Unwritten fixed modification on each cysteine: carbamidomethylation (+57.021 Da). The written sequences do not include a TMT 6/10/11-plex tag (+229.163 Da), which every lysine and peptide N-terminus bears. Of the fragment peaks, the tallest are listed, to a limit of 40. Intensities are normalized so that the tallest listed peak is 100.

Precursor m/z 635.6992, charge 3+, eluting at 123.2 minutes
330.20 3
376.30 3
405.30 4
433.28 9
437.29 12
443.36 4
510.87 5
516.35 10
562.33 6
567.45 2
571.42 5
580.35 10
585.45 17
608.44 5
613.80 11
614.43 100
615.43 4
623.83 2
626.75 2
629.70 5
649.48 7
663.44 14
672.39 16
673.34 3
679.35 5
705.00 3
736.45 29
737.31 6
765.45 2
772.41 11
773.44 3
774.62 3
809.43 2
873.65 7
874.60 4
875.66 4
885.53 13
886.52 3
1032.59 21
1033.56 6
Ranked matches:
1) QGFPIIFHGVM[Oxidation]GK	99%
Molecular formula: C84[13C]8H143N19[15N]2O20S
Backbone bonds with an ion: 10 of 12
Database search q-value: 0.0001
Matched peaks:
* 376.30 = y1 +K
* 433.28 = y2 +G
* 580.35 = y3 +M[Oxidation]
* 679.35 = y4 +V
* 736.45 = y5 +G
* 437.29 = y6++ +H
* 510.87 = y7++ +F
* 623.83 = y9++ +II
* 672.39 = y10++ +P
* 772.41 = b5
* 885.53 = b6 +I
* 443.36 = b6++
* 1032.59 = b7 +F
* 585.45 = b8++ +H
* 613.80 = b9++ +G
* 663.44 = b10++ +V
* 737.31 = y5 isotope
* 773.44 = b5 isotope
* 886.52 = b6 isotope
* 1033.56 = b7 isotope

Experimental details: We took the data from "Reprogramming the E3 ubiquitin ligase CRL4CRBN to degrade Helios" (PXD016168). The sample was prepared from Homo sapiens. The sample: run type: fraction series; strain: Jurkat; material: cells; health: T-cell acute lymphoblastic leukemia cell line; time: 4 hours; tmt channels: vehicle (DMSO) x3, ALV1 1 µM, ALV2 1 µM; fraction: 6. Proteins were proteolysed with trypsin. Setup: Orbitrap Fusion Lumos, CID. Fragment tolerance: 0.5 m/z.